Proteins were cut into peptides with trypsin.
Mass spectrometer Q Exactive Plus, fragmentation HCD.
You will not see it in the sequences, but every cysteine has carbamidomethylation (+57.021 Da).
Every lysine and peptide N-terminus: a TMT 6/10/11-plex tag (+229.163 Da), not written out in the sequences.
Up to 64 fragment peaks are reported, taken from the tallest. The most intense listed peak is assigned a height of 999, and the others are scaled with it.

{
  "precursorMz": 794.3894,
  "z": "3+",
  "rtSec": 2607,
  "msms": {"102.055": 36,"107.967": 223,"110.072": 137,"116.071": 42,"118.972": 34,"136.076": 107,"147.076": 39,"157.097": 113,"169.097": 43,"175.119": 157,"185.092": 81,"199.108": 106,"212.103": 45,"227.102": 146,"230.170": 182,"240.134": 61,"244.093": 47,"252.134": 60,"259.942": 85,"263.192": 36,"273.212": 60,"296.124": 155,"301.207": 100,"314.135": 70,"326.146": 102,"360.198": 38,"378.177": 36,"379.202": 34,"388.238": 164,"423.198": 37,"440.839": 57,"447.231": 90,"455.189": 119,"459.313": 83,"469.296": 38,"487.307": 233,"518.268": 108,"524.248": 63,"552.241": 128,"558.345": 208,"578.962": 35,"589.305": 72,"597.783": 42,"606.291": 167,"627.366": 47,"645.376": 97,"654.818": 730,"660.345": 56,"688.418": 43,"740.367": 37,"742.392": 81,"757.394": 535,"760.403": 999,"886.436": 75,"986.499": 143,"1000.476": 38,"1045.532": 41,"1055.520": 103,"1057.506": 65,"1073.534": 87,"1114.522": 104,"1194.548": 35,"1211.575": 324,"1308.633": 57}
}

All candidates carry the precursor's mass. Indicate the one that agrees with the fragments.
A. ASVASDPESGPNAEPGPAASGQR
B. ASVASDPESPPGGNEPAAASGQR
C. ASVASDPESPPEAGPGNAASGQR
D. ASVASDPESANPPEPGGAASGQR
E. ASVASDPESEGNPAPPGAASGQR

B
The number of matched b and y ions is 15 for A, 24 for B, 18 for C, 15 for D and 15 for E.

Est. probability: 99%
Identified fragments: y1+ = 175.119, y3+ = 360.198, y4+ = 447.231, y5+ = 518.268, y6+ = 589.305, y7+ = 660.345, y8+ = 757.394, y8++ = 379.202, y9+ = 886.436, y10+ = 1000.476, y11+ = 1057.506, y12+ = 1114.522, y13+ = 1211.575, y13++ = 606.291, y14+ = 1308.633, y14++ = 654.818, b1+ = 301.207, b2+ = 388.238, b3+ = 487.307, b4+ = 558.345, b5+ = 645.376, b6+ = 760.403, b8+ = 986.499, b9+ = 1073.534, y8-NH3+ = 740.367, y13-NH3+ = 1194.548, y13-NH3++ = 597.783, b3-H2O+ = 469.296, b5-H2O+ = 627.366, b6-H2O+ = 742.392, b9-H2O+ = 1055.520, a1+ = 273.212, a3+ = 459.313, a9+ = 1045.532, int(SP-CO) = 157.097, int(PA) = 169.097, int(SP) = 185.092, int(PE-CO) = 199.108, int(PGG) = 212.103, int(PE) = 227.102, int(PAA) = 240.134, int(NE) = 244.093, int(PPG) = 252.134, int(PES-H2O) = 296.124, int(PES) = 314.135, int(PGGN) = 326.146, int(PPGGN) = 423.198, int(PGGNE) = 455.189, int(PPGGNE) = 552.241, E immonium = 102.055, intact tag = 230.170